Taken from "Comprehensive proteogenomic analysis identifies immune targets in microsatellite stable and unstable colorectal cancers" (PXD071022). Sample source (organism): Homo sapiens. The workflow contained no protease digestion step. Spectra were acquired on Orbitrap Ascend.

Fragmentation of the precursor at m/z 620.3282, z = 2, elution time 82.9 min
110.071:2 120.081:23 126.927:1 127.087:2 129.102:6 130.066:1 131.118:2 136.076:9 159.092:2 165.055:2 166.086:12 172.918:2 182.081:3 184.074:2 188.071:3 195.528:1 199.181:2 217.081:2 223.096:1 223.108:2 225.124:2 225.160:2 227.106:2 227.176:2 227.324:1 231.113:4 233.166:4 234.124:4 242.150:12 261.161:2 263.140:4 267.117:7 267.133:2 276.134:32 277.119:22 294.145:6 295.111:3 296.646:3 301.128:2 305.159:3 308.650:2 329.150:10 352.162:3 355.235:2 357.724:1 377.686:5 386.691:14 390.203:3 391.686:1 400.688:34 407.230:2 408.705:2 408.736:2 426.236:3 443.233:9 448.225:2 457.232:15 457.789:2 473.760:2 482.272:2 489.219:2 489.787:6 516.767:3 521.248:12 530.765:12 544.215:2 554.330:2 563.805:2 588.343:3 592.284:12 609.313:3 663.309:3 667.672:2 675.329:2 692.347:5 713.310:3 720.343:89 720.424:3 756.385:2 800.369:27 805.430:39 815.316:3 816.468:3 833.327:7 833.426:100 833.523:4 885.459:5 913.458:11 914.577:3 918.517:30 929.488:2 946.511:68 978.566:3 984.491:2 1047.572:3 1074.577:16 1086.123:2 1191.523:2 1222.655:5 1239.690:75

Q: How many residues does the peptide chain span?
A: Its length is 10 residues.

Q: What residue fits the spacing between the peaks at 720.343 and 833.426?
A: The gap equals 113.083 and corresponds to leucine or isoleucine (L/I), which has a residue mass of 113.084.

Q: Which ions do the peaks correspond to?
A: 166.086 -> y1, 294.145 -> y2, 407.230 -> y3, 521.248 -> b4, 592.284 -> b5, 296.646 -> b5^2, 720.343 -> b6, 833.426 -> b7, 946.511 -> b8, 473.760 -> b8^2, 1074.577 -> b9, 276.134 -> y2-H2O, 277.119 -> y2-NH3, 390.203 -> y3-NH3, 352.162 -> b6-NH3^2, 408.705 -> b7-NH3^2, 929.488 -> b8-NH3, 692.347 -> a6, 805.430 -> a7, 918.517 -> a8, 199.181 -> int IL-CO, 227.176 -> int IL, 242.150 -> int QI, 355.235 -> int QIL, 120.081 -> F immonium, 136.076 -> Y immonium

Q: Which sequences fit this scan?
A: {"RYSNAQILQF": "99%"}

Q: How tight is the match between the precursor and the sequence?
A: The computed m/z is 620.3277; the error is therefore +0.9 ppm.